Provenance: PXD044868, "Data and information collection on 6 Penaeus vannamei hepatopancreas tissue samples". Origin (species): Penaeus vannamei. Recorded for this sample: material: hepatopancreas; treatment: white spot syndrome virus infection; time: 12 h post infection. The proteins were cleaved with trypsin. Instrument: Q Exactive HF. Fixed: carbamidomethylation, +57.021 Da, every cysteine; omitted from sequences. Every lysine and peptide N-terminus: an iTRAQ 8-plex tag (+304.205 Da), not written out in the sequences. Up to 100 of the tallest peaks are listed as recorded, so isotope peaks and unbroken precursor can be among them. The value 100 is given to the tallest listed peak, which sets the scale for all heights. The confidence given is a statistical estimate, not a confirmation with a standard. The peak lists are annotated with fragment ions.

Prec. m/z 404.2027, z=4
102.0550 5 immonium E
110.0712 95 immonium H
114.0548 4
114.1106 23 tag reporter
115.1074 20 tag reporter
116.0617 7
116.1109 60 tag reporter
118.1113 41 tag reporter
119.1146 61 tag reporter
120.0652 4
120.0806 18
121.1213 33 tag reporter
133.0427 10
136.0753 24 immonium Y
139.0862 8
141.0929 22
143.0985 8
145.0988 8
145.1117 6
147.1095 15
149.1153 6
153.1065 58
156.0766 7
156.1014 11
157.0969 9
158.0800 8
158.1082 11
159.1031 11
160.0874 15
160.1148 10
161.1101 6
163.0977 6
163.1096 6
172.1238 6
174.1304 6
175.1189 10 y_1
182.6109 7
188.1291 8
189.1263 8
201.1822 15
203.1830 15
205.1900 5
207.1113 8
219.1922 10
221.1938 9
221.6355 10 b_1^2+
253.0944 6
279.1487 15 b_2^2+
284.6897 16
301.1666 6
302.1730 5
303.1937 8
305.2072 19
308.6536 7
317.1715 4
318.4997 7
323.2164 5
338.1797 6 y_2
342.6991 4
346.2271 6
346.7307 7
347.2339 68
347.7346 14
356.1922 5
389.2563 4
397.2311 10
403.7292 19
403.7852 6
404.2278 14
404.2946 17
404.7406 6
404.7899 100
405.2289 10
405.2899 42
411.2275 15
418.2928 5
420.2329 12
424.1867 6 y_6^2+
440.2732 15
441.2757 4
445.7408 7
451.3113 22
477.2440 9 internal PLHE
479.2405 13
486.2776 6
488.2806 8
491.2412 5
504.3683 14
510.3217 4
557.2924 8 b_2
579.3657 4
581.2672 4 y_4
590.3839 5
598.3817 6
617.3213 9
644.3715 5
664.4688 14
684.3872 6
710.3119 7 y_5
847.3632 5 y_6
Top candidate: HDPLHENEYR
Estimated confidence: 65%
Close rivals: none in contention
Measured neutral mass: 1612.782 Da